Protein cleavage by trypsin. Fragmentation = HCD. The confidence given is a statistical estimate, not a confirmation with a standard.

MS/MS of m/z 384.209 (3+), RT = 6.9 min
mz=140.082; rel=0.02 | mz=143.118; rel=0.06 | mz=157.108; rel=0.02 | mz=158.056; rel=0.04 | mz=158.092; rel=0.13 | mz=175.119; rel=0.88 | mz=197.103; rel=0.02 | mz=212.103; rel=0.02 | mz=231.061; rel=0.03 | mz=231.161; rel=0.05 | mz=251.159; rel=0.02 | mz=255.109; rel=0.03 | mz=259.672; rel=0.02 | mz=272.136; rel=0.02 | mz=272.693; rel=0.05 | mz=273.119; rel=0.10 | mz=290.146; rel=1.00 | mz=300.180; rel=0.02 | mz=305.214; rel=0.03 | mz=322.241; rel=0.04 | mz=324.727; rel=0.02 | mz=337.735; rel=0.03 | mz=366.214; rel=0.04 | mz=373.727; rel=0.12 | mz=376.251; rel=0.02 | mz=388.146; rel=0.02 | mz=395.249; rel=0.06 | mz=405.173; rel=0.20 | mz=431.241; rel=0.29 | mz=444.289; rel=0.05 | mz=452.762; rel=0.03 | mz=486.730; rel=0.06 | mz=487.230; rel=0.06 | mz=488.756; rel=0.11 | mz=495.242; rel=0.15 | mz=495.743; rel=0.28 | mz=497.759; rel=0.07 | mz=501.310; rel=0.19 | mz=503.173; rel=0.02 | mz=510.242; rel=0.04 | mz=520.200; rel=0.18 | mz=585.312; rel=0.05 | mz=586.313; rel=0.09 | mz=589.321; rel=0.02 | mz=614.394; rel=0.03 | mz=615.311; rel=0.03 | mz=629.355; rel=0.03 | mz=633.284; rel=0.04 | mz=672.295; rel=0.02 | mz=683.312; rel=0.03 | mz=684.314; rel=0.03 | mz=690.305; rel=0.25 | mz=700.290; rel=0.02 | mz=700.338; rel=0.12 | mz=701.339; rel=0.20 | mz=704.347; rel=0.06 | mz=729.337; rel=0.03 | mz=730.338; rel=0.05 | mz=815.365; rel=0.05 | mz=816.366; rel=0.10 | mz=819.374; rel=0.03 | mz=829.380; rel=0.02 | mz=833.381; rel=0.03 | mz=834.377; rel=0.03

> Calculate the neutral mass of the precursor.
1149.605 Da = 3 × (m/z − 1.00728).

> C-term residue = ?
R = arginine.

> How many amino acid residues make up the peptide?
Length: 7 residues.

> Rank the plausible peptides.
[+304.2071]-RGLDDDR
Probability: 0.99

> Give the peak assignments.
| m/z | ion |
|---|---|
| 175.119 | y1 |
| 290.146 | y2 |
| 405.173 | y3 |
| 520.200 | y4 |
| 633.284 | y5 |
| 690.305 | y6 |
| 231.161 | b1(2+) |
| 259.672 | b2(2+) |
| 373.727 | b4(2+) |
| 431.241 | b5(2+) |
| 488.756 | b6(2+) |
| 157.108 | y1-H2O |
| 158.092 | y1-NH3 |
| 272.136 | y2-H2O |
| 273.119 | y2-NH3 |
| 388.146 | y3-NH3 |
| 503.173 | y4-NH3 |
| 672.295 | y6-H2O |
| 501.310 | b2-NH3 |
| 251.159 | b2-NH3(2+) |
| 614.394 | b3-NH3 |
| 231.061 | int(DD) |
| 305.214 | tag ion |

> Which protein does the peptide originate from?
Eukaryotic translation initiation factor 3 subunit A (Eif3a, P23116), residues 960 to 966.

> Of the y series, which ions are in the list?
y1, y2, y3, y4, y5 and y6.

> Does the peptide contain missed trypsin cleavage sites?
The missed-cleavage count is 1, with no cut after R1.